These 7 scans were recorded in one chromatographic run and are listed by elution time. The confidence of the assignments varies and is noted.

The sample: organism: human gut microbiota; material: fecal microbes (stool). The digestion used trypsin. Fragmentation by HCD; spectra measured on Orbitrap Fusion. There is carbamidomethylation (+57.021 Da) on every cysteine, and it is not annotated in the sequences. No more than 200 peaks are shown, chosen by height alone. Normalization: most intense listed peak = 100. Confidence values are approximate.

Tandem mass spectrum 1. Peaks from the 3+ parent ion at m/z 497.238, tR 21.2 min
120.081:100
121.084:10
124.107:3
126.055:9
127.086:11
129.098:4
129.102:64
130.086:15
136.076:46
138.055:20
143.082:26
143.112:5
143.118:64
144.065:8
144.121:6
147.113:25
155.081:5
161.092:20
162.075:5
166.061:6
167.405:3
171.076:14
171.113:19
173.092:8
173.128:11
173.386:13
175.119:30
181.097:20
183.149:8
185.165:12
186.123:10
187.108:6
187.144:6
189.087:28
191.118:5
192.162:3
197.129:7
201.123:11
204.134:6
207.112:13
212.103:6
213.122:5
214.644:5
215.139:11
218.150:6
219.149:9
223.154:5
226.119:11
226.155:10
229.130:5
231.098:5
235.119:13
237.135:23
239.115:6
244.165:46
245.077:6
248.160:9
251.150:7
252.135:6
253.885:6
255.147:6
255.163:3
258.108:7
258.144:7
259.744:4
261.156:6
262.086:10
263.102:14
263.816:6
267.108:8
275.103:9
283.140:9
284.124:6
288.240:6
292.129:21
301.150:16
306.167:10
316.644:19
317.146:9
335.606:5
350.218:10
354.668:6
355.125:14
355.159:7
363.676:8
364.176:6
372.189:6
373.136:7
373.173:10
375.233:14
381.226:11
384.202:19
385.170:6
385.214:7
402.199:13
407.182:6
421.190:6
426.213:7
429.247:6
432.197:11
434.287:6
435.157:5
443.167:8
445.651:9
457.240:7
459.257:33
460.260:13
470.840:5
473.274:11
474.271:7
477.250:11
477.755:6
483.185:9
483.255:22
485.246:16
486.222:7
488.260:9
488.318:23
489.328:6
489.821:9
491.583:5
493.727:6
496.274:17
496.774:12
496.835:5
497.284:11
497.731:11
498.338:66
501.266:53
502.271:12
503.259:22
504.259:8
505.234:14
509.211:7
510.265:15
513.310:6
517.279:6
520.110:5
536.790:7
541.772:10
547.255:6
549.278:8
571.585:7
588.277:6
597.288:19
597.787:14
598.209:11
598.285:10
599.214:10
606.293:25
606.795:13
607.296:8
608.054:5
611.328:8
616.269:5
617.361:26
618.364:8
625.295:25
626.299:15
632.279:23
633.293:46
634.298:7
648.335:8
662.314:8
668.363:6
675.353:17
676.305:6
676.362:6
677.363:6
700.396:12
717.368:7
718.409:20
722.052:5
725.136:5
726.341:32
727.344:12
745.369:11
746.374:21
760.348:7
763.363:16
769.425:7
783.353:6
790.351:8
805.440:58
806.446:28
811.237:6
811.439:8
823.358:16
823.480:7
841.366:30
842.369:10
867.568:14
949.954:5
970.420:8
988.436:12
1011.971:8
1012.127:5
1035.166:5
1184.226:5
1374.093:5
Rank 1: EWPLAEDEERSK as its M+1 isotope - 0.15; or DLFEQALDGCPPK - 0.10
More than one sequence is compatible with the scan.
Labelled peaks, assuming the first: 147.113 y1; 648.335 y5; 763.363 y6; 726.341 b6; 841.366 b7; 970.420 b8; 129.102 y1-H2O; 130.086 y1-NH3; 373.173 y6-H2O 2+; 823.358 b7-H2O; 727.344 b6 isotope; 842.369 b7 isotope

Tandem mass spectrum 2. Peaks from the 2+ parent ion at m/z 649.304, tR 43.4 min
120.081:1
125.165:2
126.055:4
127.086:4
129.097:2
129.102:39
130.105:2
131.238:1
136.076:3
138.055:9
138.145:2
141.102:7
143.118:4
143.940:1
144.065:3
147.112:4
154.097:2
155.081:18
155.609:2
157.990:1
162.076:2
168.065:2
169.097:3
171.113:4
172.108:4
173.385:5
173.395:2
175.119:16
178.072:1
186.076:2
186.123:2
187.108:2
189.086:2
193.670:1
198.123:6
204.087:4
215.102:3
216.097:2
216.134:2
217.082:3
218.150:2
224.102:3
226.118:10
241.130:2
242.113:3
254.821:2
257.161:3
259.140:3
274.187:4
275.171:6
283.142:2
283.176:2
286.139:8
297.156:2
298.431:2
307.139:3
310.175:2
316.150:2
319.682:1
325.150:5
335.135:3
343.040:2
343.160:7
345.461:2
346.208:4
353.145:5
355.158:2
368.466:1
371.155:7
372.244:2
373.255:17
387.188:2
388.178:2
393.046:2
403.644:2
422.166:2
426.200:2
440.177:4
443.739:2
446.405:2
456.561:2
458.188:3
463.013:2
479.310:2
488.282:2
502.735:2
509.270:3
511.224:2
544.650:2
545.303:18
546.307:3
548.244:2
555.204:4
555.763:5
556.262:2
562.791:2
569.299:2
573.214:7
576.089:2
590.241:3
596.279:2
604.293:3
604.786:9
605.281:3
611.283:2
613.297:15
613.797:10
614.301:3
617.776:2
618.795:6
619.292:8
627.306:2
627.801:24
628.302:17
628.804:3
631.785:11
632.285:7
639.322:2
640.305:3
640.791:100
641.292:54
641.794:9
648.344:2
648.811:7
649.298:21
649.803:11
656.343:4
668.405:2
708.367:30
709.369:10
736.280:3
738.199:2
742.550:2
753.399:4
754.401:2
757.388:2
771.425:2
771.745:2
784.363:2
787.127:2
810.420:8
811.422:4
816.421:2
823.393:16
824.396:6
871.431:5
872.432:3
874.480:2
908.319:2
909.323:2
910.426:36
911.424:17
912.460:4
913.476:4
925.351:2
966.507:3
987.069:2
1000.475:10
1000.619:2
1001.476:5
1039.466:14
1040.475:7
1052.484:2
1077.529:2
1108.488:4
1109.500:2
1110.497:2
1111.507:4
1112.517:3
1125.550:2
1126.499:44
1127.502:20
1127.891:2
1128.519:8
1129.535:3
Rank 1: [Carbamyl]-KSESDYGDVVR - 0.90
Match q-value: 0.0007
Labelled peaks: 175.119 y1; 274.187 y2; 373.255 y3; 488.282 y4; 545.303 y5; 708.367 y6; 823.393 y7; 910.426 y8; 1039.466 y9; 1126.499 y10; 172.108 b1; 259.140 b2; 388.178 b3; 590.241 b5; 925.351 b8; 257.161 y2-NH3; 1108.488 y10-H2O; 241.130 b2-H2O; 242.113 b2-NH3; 371.155 b3-NH3; 458.188 b4-NH3; 573.214 b5-NH3; 736.280 b6-NH3; 908.319 b8-NH3; 640.305 parent-H2O 2+; 640.791 parent-NH3 2+; 187.108 int. DV-CO; 189.086 int. SE-CO; 215.102 int. DV; 217.082 int. SE; 136.076 imm. Y; 546.307 y5 isotope; 641.292 parent-NH3 2+ isotope; 641.794 parent-NH3 2+ 2nd isotope; 709.369 y6 isotope; 824.396 y7 isotope; 909.323 b8-NH3 isotope; 911.424 y8 isotope; 1040.475 y9 isotope; 1109.500 y10-H2O isotope; 1110.497 y10-H2O 2nd isotope; 1127.502 y10 isotope

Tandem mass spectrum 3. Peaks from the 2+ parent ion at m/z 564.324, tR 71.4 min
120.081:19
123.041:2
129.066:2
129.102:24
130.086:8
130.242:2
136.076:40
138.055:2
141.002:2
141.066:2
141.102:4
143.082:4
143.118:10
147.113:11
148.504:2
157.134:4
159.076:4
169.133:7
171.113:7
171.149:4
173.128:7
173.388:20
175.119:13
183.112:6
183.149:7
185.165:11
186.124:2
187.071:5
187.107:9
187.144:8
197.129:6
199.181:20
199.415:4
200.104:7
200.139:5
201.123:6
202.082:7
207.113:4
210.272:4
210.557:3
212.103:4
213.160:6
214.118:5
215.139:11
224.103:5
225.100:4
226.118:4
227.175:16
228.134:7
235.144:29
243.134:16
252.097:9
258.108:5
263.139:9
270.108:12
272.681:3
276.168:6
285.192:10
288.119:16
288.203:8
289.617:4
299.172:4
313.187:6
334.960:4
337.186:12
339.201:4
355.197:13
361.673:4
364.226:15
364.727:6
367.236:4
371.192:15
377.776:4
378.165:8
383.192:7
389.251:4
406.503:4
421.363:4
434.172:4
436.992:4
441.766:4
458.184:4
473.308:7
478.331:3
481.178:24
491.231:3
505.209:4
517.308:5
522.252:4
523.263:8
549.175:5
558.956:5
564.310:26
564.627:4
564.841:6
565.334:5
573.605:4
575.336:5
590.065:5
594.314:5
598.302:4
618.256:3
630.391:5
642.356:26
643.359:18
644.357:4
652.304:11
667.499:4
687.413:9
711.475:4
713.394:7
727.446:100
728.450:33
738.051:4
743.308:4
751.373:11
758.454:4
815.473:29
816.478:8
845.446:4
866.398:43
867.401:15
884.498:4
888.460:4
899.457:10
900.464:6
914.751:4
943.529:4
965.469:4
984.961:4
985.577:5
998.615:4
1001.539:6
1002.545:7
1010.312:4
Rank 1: EGTIPLQTLR - 0.99
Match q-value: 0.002
Labelled peaks: 175.119 y1; 288.203 y2; 389.251 y3; 517.308 y4; 630.391 y5; 727.446 y6; 364.226 y6 2+; 187.071 b2; 288.119 b3; 270.108 b3-H2O; 383.192 b4-H2O; 159.076 a2; 339.201 int. PLQ; 364.727 y6 2+ isotope; 728.450 y6 isotope

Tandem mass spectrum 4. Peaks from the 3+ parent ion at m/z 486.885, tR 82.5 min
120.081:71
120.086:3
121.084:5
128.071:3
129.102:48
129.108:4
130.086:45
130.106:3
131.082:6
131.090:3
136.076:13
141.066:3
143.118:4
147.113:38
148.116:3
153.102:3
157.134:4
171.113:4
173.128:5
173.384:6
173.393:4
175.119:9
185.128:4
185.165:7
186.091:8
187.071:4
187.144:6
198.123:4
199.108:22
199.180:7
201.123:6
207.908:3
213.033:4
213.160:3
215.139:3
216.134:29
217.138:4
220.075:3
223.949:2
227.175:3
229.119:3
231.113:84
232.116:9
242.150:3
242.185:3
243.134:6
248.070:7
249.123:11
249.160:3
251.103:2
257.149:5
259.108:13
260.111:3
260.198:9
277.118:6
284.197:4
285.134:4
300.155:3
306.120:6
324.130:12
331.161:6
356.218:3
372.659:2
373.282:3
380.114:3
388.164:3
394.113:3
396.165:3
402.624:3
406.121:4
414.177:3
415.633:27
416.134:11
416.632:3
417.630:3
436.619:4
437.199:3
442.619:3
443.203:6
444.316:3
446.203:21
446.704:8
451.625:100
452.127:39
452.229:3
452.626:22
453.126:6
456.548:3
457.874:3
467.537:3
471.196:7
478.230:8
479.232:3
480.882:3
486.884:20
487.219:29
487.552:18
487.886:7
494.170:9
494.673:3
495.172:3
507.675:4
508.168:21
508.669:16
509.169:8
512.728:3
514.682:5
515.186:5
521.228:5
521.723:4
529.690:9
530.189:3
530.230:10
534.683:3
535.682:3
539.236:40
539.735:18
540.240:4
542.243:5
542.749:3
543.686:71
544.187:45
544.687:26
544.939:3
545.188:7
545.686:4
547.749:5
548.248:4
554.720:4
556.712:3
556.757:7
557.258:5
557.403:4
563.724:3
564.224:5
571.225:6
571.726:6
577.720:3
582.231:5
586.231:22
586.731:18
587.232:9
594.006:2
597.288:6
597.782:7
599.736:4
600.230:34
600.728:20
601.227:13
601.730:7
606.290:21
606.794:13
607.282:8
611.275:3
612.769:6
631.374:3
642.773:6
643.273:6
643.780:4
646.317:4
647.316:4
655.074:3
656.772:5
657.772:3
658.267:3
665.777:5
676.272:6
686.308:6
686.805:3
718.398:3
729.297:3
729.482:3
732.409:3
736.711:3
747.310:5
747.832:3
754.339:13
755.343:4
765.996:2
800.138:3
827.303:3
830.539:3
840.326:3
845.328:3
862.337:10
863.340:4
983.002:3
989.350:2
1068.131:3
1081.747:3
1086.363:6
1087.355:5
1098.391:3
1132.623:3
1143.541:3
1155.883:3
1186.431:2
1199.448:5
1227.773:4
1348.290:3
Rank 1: SCVACGNDIALIK with a calcium ion in place of two protons (+37.947 Da); the site is not settled - 0.90
Labelled peaks: 147.113 y1; 260.198 y2; 373.282 y3; 187.144 y3 2+; 444.316 y4; 557.403 y5; 556.757 y10 2+; 606.290 y11 2+; 686.308 y12 2+; 457.874 y12 3+; 248.070 b2; 1086.363 b10; 1199.448 b11; 129.102 y1-H2O; 130.086 y1-NH3; 242.185 y2-H2O; 512.728 y9-NH3 2+; 547.749 y10-H2O 2+; 597.288 y11-H2O 2+; 597.782 y11-NH3 2+; 220.075 a2; 480.882 parent-H2O 3+; 486.884 parent 3+; 130.106 y1-H2O isotope; 131.090 y1-NH3 isotope; 148.116 y1 isotope; 487.219 parent 3+ isotope; 487.552 parent 3+ 2nd isotope; 487.886 parent 3+ 3rd isotope; 548.248 y10-H2O 2+ isotope; 557.258 y10 2+ isotope; 606.794 y11 2+ isotope; 686.805 y12 2+ isotope

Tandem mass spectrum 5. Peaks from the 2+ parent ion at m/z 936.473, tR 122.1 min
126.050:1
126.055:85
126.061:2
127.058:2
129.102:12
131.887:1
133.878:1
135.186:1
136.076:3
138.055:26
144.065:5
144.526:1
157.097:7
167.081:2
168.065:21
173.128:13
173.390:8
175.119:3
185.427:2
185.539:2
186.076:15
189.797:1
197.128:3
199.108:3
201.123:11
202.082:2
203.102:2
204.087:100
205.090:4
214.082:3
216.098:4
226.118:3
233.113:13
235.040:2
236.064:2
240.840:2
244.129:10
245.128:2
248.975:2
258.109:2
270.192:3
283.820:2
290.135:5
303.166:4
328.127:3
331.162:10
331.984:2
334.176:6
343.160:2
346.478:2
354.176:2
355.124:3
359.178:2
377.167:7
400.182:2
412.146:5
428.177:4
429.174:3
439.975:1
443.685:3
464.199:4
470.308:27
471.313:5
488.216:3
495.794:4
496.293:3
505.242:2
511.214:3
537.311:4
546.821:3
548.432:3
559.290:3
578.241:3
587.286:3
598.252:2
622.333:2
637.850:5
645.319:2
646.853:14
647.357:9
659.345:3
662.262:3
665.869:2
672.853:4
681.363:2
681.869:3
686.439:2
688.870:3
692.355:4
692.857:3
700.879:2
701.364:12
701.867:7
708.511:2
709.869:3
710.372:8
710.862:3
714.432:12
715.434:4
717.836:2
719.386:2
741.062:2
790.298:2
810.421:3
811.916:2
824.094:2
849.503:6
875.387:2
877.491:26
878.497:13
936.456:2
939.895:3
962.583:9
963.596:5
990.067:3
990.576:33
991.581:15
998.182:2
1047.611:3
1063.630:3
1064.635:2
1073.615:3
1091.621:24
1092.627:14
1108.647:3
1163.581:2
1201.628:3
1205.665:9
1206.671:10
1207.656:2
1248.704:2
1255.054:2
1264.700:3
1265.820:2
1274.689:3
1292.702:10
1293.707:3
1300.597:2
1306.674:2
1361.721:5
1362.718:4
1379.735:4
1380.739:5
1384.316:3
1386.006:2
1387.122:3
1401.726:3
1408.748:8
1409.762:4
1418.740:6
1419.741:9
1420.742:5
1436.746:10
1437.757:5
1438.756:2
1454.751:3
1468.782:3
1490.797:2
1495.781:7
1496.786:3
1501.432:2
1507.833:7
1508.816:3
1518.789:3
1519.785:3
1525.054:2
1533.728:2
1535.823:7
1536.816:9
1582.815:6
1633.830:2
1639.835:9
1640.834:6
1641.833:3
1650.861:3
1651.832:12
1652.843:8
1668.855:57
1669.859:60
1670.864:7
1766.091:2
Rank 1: TVIRPFYLTN[HexNAc]SSGVD - 0.70; or TVIRPFYLTNSS[HexNAc]GVD - 0.15
The site of the modification is ambiguous.
Labelled peaks, assuming the first: 233.113 y2; 290.135 y3; 377.167 y4; 464.199 y5; 201.123 b2; 470.308 b4; 714.432 b6; 877.491 b7; 990.576 b8; 495.794 b8 2+; 1091.621 b9; 1408.748 b10; 1495.781 b11; 1582.815 b12; 1639.835 b13; 1073.615 b9-H2O; 537.311 b9-H2O 2+; 173.128 a2; 686.439 a6; 849.503 a7; 962.583 a8; 1063.630 a9; 226.118 int. SGV-H2O; 244.129 int. SGV; 331.162 int. SSGV; 136.076 imm. Y; 471.313 b4 isotope; 496.293 b8 2+ isotope; 715.434 b6 isotope; 878.497 b7 isotope; 991.581 b8 isotope; 1064.635 a9 isotope; 1092.627 b9 isotope; 1409.762 b10 isotope; 1496.786 b11 isotope; 1640.834 b13 isotope; 1641.833 b13 2nd isotope

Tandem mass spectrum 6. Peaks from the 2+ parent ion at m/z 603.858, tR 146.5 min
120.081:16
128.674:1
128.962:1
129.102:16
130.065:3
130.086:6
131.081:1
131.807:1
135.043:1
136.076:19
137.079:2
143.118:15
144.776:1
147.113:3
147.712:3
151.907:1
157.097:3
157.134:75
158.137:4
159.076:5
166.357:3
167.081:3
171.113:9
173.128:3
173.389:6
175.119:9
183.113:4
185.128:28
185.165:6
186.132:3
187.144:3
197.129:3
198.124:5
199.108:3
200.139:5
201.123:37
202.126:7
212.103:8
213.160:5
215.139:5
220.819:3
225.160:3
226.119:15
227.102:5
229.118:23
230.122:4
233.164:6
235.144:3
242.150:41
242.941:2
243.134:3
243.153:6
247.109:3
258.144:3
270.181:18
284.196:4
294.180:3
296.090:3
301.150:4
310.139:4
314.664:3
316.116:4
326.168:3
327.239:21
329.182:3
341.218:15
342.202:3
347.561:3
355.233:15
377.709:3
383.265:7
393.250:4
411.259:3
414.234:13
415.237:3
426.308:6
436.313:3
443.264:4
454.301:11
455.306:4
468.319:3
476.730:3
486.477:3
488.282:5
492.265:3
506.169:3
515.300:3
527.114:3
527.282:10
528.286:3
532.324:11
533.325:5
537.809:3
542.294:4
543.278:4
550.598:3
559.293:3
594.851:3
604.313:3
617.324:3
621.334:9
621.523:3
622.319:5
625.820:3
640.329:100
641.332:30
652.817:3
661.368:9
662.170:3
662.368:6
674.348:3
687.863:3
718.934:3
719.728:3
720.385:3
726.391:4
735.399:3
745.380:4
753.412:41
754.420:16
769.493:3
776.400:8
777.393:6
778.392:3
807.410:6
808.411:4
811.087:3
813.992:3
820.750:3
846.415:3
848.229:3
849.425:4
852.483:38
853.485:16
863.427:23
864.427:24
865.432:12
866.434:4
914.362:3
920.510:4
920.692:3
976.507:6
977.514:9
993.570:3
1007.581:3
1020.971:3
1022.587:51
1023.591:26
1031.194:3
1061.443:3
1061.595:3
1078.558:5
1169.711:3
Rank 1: AIGLVIPELN[Ammonia-loss]GK - 0.70
Labelled peaks: 147.113 y1; 301.150 y3; 414.234 y4; 543.278 y5; 640.329 y6; 753.412 y7; 852.483 y8; 1022.587 y10; 185.128 b2; 242.150 b3; 355.233 b4; 454.301 b5; 129.102 y1-H2O; 130.086 y1-NH3; 622.319 y6-H2O; 735.399 y7-H2O; 157.134 a2; 327.239 a4; 426.308 a5; 594.851 parent-H2O 2+; 143.118 int. IG-CO; 171.113 int. IG; 185.165 int. LV-CO; 199.108 int. PE-CO; 213.160 int. LV; 215.139 int. EL-CO; 227.102 int. PE; 243.134 int. EL; 270.181 int. GLV; 284.196 int. IGL; 383.265 int. IGLV; 158.137 a2 isotope; 186.132 b2 isotope; 243.153 b3 isotope; 415.237 y4 isotope; 455.306 b5 isotope; 641.332 y6 isotope; 754.420 y7 isotope; 853.485 y8 isotope; 1023.591 y10 isotope

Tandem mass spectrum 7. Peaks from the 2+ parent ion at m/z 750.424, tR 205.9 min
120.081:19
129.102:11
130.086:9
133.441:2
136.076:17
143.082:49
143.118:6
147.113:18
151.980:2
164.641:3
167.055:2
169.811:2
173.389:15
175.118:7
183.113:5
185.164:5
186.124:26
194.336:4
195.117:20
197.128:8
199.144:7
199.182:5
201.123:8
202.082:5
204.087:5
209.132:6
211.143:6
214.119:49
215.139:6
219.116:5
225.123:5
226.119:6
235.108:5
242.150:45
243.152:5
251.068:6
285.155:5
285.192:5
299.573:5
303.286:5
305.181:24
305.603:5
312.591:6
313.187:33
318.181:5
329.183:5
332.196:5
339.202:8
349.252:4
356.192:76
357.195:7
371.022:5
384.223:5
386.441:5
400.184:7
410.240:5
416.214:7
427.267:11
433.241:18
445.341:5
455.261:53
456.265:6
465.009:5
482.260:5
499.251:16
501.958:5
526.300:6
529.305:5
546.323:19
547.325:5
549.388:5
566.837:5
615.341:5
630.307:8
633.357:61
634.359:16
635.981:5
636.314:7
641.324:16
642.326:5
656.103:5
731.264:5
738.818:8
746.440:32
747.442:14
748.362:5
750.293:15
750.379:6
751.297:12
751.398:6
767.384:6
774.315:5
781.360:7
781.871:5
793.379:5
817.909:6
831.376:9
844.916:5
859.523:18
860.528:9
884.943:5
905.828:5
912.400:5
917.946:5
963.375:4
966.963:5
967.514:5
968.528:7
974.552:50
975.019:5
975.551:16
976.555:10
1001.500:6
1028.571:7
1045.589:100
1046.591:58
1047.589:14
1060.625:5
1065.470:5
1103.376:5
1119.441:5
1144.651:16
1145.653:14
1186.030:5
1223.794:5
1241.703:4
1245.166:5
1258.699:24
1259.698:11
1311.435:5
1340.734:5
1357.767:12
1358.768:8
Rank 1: [Carbamyl]-VVNVADLLSLQSAK - 0.90
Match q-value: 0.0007
Labelled peaks: 147.113 y1; 305.181 y3; 433.241 y4; 546.323 y5; 633.357 y6; 746.440 y7; 859.523 y8; 974.552 y9; 1045.589 y10; 1144.651 y11; 1258.699 y12; 1357.767 y13; 143.082 b1; 242.150 b2; 356.192 b3; 455.261 b4; 526.300 b5; 641.324 b6; 129.102 y1-H2O; 130.086 y1-NH3; 201.123 y2-NH3; 416.214 y4-NH3; 615.341 y6-H2O; 1340.734 y13-NH3; 427.267 a4; 186.124 int. VN-CO; 214.119 int. VN; 285.155 int. NVA; 313.187 int. VNV; 329.183 int. SLQ; 384.223 int. VNVA; 400.184 int. NVAD; 243.152 b2 isotope; 357.195 b3 isotope; 456.265 b4 isotope; 547.325 y5 isotope; 634.359 y6 isotope; 642.326 b6 isotope; 747.442 y7 isotope; 860.528 y8 isotope; 975.551 y9 isotope; 976.555 y9 2nd isotope; 1046.591 y10 isotope; 1047.589 y10 2nd isotope; 1145.653 y11 isotope; 1259.698 y12 isotope; 1358.768 y13 isotope